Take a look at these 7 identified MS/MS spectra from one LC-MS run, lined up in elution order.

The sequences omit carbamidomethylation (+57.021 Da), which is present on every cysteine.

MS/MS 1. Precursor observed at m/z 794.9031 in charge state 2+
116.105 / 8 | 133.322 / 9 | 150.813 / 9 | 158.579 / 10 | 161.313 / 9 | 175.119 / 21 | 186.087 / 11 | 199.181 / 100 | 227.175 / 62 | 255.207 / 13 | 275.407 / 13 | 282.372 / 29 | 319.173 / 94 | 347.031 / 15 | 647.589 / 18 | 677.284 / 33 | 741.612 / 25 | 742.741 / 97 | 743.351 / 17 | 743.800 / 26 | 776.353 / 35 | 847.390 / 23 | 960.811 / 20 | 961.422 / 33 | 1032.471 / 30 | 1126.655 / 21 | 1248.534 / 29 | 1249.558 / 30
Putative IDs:
1) LILDTANAVNEDGSR selected as M+1: 0.99
Calculated mass: 1586.7900 Da; Bonds covered: 8 of 14; Stretches of unproven order: D4-T5, A6-N7, N10-D12, G13-S14
Peak identities:
y1	175.119
int AN	186.087
a2	199.181
b2	227.175
y3	319.173
y6	677.284
y7	776.353
y8	847.390
y10	1032.471
y12	1248.534

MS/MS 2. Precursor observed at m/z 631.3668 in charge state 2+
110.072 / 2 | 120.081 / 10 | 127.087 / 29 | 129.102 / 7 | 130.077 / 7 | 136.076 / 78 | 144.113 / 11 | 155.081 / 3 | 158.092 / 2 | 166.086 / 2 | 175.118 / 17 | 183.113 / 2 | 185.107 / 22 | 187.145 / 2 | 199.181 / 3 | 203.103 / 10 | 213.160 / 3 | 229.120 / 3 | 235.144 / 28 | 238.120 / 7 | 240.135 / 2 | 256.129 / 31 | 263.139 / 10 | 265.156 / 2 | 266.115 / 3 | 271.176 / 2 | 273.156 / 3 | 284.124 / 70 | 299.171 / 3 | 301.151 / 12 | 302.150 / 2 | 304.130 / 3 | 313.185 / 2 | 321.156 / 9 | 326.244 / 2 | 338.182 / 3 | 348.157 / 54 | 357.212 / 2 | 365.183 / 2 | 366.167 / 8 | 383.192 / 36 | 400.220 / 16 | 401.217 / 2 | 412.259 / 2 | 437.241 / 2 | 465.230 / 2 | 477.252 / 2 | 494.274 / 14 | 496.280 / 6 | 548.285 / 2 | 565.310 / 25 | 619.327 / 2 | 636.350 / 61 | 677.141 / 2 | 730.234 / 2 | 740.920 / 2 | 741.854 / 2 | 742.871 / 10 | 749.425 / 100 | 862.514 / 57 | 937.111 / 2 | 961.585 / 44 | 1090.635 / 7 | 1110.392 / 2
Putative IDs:
1) [Carbamyl]-KEVILAAGVYR: 0.85
Calculated mass: 1260.7190 Da; Bonds covered: 9 of 10; Stretches of unproven order: G8-V9
Peak identities:
Imm-Y	136.076
a1	144.113
y1-NH3	158.092
y1	175.118
int VI	213.160
int EV	229.120
int VY-CO	235.144
int VY	263.139
a2	273.156
b2-NH3	284.124
int AAGV	299.171
b2	301.151
int LAAG	313.185
y2-NH3	321.156
int VIL	326.244
y2	338.182
b3-NH3	383.192
b3	400.220
y4-NH3	477.252
y4	494.274
b4-NH3	496.280
y5-NH3	548.285
y5	565.310
y6-NH3	619.327
y6	636.350
y7	749.425
y8	862.514
y9	961.585
y10	1090.635

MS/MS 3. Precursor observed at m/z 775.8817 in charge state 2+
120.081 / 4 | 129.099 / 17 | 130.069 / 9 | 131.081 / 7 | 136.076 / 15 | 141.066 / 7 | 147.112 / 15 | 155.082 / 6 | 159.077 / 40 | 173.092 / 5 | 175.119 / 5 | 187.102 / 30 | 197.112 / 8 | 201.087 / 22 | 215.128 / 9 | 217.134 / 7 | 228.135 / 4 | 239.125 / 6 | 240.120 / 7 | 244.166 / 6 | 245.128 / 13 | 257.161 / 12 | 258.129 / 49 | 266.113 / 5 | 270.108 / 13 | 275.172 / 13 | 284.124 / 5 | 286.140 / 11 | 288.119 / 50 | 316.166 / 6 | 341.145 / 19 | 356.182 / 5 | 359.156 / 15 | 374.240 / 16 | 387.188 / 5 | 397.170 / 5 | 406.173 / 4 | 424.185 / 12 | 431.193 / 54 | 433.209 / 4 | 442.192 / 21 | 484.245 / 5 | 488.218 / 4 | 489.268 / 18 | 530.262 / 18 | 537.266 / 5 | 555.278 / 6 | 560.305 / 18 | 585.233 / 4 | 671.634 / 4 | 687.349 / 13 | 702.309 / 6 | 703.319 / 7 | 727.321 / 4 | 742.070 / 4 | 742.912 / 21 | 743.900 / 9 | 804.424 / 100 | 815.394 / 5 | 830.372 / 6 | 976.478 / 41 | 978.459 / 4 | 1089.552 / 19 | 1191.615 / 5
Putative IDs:
1) TGEATLGDPFADVQK selected as M+2: 0.99
Calculated mass: 1547.7468 Da; Bonds covered: 11 of 14; Stretches of unproven order: T1-G2, G7-D8, P9-F10
Peak identities:
Imm-F	120.081
a2	131.081
b2-H2O	141.066
y1	147.112
int AT-H2O	155.082
b2	159.077
int AT	173.092
int EA	201.087
int PF-CO	217.134
int VQ	228.135
int PF	245.128
y2-H2O	257.161
b3-H2O	270.108
y2	275.172
int LGD	286.140
b3	288.119
int PFA	316.166
b4-H2O	341.145
b4	359.156
y3	374.240
int TLGD	387.188
int DPFA	431.193
int FADV	433.209
b5-H2O	442.192
y4	489.268
int PFADV	530.262
b6-H2O	555.278
y5	560.305
b8-H2O	727.321
y7	804.424
y9	976.478
y10	1089.552

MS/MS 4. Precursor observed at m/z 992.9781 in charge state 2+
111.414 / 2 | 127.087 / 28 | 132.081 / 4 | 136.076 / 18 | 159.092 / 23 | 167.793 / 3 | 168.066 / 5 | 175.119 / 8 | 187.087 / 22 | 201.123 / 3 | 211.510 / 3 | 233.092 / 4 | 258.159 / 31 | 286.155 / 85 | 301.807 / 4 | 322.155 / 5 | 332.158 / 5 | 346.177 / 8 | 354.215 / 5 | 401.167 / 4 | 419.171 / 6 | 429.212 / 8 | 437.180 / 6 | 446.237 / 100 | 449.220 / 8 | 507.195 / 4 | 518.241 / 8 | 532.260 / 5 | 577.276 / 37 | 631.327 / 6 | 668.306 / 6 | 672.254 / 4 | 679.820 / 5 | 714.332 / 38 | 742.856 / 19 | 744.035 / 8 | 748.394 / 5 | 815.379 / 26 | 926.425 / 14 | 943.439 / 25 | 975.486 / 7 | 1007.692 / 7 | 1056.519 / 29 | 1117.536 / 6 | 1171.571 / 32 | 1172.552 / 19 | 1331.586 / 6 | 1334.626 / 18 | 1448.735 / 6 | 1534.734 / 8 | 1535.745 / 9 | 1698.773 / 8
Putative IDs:
1) VWYSLYDLQTHMPSSR selected as M+2: 0.99
Calculated mass: 1981.9356 Da; Bonds covered: 11 of 15; Stretches of unproven order: V1-W2, S4-L5, P13-S15
Peak identities:
Imm-Y	136.076
Imm-W	159.092
y1	175.119
int SL	201.123
a2	258.159
b2	286.155
y3-NH3	332.158
int WYS-H2O	419.171
y4-NH3	429.212
int WYS	437.180
y4	446.237
b3	449.220
b4-H2O	518.241
y5	577.276
b5-H2O	631.327
y6	714.332
y7	815.379
y8-NH3	926.425
y8	943.439
y9	1056.519
y10	1171.571
y11	1334.626
y13	1534.734
y13+i	1535.745

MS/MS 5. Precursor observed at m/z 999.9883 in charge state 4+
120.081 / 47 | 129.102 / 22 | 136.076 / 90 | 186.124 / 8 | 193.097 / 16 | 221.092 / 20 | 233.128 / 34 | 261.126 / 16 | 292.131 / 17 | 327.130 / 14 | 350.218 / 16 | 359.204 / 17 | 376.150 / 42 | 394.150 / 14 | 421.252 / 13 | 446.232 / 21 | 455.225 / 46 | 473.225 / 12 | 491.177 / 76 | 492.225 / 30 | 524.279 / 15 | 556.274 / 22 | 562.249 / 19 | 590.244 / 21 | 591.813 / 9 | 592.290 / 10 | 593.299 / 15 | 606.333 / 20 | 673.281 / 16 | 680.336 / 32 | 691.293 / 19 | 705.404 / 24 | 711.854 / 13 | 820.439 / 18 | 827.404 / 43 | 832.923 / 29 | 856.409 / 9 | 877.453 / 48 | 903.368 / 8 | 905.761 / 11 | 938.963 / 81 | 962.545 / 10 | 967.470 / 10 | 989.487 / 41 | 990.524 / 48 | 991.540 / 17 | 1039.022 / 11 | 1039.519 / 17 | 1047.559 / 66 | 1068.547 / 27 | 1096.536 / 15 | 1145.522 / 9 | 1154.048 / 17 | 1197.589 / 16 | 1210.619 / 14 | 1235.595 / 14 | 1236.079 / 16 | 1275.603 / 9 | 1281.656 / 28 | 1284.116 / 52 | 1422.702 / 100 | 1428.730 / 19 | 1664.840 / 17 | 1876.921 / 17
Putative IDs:
1) LVHAANVDGIGYAFPYDDVTPDGGKPQEGAIFSFSPSR selected as M+2: 0.99
Calculated mass: 3993.9173 Da; Bonds covered: 24 of 37; Stretches of unproven order: L1-H3, A5-N6, I10-G11, P15-Y16, P21-D22, G23-K25, P26-Q27, G29-I31, P36-R38
Peak identities:
Imm-F	120.081
Imm-Y	136.076
int GK	186.124
int GY-CO	193.097
int GY	221.092
int GYA	292.131
int PDGG	327.130
b3	350.218
y3	359.204
int PYD	376.150
b4	421.252
y4	446.232
int PDGGK	455.225
int PYDD	491.177
b11²⁺	524.279
int PYDDV	590.244
y5	593.299
b6	606.333
y6	680.336
int PYDDVT	691.293
b7	705.404
y13²⁺	711.854
b8	820.439
y7	827.404
y16²⁺	832.923
y24³⁺	856.409
b9	877.453
y18²⁺	938.963
y19²⁺	989.487
y20²⁺	1039.022
y20²⁺+i	1039.519
b11	1047.559
y10	1068.547
y21²⁺	1096.536
y22²⁺	1154.048
y11	1197.589
b12	1210.619
y24-NH3²⁺	1275.603
b13	1281.656
y24²⁺	1284.116
y13	1422.702
b14	1428.730
y16	1664.840
y18	1876.921

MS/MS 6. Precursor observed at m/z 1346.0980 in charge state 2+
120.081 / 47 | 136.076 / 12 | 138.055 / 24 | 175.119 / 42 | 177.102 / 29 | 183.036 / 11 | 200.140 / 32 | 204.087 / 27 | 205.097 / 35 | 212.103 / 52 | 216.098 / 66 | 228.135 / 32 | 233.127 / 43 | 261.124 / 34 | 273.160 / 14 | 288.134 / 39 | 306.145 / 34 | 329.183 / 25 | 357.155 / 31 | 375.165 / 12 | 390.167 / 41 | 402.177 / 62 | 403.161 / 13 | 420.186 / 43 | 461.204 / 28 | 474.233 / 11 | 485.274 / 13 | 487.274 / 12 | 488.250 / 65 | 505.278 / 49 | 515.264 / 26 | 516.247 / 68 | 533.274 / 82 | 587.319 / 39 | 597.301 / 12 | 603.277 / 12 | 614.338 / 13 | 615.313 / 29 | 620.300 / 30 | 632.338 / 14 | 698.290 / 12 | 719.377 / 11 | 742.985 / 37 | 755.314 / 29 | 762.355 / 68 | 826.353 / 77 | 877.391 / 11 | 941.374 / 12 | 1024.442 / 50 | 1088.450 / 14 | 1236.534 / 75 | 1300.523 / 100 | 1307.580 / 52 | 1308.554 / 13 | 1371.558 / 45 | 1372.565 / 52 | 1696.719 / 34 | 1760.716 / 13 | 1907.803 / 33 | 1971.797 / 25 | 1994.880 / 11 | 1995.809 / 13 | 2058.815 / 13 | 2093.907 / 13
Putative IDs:
1) GFTNIVSPNPYEAPDFDAGFM[Oxidation]NDR selected as M+1: 0.99
Calculated mass: 2689.1755 Da; Bonds covered: 15 of 23; Stretches of unproven order: G1-F2, P8-N9, P10-E12, P14-D15, F20-D23
Peak identities:
Imm-F	120.081
Imm-Y	136.076
y1	175.119
a2	177.102
int NI-CO	200.140
b2	205.097
int PN	212.103
int TN	216.098
int NI	228.135
int PY-CO	233.127
int PY	261.124
b3-H2O	288.134
b3	306.145
int TNI	329.183
int NPY	375.165
int PYE	390.167
b4-H2O	402.177
b4-NH3	403.161
b4	420.186
int PYEA	461.204
a5	505.278
b5-H2O	515.264
b5-NH3	516.247
b5	533.274
b6-H2O	614.338
b6-NH3	615.313
b6	632.338
y5	698.290
b7	719.377
y6	755.314
y7-CH4SO	762.355
y7	826.353
y8	941.374
y9-CH4SO	1024.442
y9	1088.450
y11-CH4SO	1236.534
y11	1300.523
y23-NH3²⁺	1308.554
y12	1371.558
y12+i	1372.565
y15-CH4SO	1696.719
y15	1760.716
y17-CH4SO	1907.803
y17	1971.797
y18	2058.815
y19-CH4SO	2093.907

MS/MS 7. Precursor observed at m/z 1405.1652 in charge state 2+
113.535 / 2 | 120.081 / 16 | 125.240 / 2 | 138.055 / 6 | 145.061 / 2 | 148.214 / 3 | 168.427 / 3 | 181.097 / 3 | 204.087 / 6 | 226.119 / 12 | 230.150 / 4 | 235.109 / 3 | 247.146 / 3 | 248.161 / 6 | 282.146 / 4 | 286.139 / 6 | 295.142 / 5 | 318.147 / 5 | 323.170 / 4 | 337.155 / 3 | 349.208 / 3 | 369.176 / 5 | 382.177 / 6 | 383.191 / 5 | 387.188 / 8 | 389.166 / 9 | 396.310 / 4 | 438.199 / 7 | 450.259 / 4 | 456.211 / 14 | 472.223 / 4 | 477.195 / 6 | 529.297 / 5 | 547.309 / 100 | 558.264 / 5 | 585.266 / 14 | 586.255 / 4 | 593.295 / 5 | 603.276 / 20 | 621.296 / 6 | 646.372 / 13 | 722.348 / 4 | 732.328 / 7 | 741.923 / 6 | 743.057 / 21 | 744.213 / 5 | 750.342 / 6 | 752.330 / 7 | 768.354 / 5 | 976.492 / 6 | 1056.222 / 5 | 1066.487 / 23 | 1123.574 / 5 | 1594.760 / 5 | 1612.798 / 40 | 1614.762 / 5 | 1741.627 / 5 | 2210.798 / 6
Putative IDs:
1) N[Deamidated]GLTSFFVDDVPQYTFDTNVPTTTK selected as M+1: 0.90
Calculated mass: 2807.3178 Da; Bonds covered: 12 of 24; Stretches of unproven order: N1-L3, S5-F6, V8-V11, P12-T15, D17-N19, T24-K25
Peak identities:
Imm-F	120.081
a2	145.061
int PQ	226.119
y2-H2O	230.150
int SF	235.109
int FV	247.146
y2	248.161
b3	286.139
int FF	295.142
y3	349.208
b4-H2O	369.176
int SFF	382.177
b4	387.188
y4	450.259
b5-H2O	456.211
int FVDD	477.195
y5-H2O	529.297
y5	547.309
a6	593.295
b6-H2O	603.276
b6	621.296
y6	646.372
b7-H2O	750.342
int PQYTFD	752.330
b7	768.354
y9	976.492
y10	1123.574
y14-H2O	1594.760
y14	1612.798

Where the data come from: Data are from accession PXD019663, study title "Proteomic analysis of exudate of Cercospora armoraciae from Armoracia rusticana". Material from Cercospora armoraciae was analysed. This study characterises the proteins in droplet exudate produced by the horseradish leaf spot pathogen Cercospora armoraciae grown on potato dextrose agar, to explore the exudate's possible role in virulence. A single pooled exudate sample was analysed by shotgun proteomics, with no comparison groups. Sample conditions: material: hyphal exudate droplets; medium: potato dextrose agar; time: 20 days growth. The peptides come from proteins digested with trypsin. MS/MS acquired on Orbitrap Fusion Lumos.